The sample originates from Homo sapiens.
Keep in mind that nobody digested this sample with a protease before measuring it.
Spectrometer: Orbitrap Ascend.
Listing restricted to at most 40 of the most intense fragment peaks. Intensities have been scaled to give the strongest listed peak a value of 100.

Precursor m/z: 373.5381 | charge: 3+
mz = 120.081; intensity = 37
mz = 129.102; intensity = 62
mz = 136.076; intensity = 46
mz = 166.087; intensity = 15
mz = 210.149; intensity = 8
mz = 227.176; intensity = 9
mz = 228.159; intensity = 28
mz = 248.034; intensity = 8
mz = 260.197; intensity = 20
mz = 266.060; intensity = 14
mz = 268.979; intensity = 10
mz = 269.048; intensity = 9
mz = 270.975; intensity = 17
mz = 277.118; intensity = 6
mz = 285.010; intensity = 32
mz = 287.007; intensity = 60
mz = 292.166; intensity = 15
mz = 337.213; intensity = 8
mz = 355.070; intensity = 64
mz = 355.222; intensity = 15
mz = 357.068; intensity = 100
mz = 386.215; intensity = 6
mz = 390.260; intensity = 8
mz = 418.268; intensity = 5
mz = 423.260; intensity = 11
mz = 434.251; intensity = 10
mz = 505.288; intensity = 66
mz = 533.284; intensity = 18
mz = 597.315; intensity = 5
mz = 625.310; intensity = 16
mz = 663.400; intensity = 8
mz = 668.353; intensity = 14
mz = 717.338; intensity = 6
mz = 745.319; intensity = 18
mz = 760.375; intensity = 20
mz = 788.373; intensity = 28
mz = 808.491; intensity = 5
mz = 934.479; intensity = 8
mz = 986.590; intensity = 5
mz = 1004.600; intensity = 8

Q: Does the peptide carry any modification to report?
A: Modifications to report: none.

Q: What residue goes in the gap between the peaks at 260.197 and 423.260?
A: The gap is 163.063, which matches tyrosine (Y), residue mass 163.063.

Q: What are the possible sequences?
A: AARSFYYKL
Assignment confidence: firm, 99%
Lower-ranked matches: -

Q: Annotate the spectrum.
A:
- 505.288: a5
- 136.076: Imm-Y
- 120.081: Imm-F
- 260.197: y2
- 533.284: b5
- 423.260: y3
- 386.215: b4